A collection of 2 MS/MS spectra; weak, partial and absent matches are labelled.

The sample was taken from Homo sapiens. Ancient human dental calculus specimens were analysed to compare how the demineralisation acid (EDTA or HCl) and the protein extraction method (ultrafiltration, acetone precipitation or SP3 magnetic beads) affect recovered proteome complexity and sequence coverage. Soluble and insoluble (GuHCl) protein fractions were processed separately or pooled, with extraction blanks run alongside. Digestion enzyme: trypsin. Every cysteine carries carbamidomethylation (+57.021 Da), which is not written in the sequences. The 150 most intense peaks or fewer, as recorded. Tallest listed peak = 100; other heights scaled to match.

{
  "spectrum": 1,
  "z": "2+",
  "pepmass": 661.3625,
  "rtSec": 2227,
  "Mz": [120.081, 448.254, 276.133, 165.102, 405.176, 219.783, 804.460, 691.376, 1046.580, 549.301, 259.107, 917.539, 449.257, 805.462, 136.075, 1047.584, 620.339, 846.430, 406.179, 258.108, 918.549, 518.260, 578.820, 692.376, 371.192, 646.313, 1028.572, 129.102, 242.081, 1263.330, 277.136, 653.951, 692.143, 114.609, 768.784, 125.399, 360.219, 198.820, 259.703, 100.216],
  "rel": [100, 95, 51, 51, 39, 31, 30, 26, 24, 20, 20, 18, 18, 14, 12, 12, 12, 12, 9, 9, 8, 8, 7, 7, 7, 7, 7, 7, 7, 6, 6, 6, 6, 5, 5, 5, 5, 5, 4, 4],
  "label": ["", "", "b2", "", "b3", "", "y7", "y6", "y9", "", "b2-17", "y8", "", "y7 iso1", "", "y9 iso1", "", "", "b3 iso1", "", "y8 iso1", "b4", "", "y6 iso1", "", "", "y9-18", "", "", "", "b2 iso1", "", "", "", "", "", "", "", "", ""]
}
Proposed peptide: KM[Oxidation]ELLMNSVKI
Match confidence: 90%

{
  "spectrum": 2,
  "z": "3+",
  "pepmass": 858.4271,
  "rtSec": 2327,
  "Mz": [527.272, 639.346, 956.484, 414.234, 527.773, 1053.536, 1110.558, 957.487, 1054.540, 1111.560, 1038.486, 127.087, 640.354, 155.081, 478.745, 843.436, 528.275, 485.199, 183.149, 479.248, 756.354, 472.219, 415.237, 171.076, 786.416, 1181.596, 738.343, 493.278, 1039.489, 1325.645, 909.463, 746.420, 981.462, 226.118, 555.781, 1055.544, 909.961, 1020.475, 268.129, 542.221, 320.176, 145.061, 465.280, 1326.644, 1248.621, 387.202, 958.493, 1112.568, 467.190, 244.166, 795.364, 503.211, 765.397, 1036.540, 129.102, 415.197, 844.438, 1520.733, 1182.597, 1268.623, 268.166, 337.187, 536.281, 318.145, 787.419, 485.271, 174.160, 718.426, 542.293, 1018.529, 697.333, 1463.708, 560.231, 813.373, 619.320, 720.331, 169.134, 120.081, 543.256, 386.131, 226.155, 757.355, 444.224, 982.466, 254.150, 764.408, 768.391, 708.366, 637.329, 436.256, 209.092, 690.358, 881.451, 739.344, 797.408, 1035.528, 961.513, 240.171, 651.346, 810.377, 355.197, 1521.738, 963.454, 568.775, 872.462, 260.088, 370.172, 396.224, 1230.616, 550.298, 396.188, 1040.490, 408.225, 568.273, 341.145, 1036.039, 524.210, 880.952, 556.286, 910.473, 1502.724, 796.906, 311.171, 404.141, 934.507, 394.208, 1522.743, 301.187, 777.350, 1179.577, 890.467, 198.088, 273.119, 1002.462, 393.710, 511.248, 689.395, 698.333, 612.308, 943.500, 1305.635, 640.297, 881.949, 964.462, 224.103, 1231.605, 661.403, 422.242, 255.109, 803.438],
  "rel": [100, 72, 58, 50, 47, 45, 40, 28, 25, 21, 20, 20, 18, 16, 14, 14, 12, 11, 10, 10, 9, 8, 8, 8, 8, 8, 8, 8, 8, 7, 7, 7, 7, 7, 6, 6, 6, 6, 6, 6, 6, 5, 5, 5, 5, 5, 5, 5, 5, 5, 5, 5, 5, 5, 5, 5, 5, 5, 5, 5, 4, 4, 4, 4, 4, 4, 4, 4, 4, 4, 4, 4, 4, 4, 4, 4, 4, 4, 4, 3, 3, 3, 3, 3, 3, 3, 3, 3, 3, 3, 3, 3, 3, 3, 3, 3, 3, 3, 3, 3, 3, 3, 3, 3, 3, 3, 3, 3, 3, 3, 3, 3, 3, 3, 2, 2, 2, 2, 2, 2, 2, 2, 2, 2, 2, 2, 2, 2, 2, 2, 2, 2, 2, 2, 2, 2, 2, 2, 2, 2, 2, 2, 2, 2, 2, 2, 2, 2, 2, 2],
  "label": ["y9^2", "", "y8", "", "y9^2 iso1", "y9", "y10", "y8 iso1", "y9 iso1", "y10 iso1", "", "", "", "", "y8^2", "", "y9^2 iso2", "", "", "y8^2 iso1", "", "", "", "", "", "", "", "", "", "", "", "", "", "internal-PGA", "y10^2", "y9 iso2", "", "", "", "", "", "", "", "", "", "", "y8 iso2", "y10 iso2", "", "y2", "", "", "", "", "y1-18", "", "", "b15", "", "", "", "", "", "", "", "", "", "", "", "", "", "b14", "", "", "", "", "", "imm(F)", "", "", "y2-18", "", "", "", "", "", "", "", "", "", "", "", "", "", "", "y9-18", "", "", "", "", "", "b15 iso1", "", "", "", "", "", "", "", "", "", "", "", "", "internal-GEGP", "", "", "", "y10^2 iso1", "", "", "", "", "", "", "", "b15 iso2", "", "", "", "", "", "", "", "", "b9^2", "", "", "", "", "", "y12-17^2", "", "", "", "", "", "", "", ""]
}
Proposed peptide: MKMPTFSTPGAKGEGPDVHM[Oxidation]TLPK
Match confidence: 55%
Not ruled out: MKMPTFSTGPAKGEGPDVHM[Oxidation]TLPK - 5%; other - 40%
The peaks leave doubt about the order of one residue pair.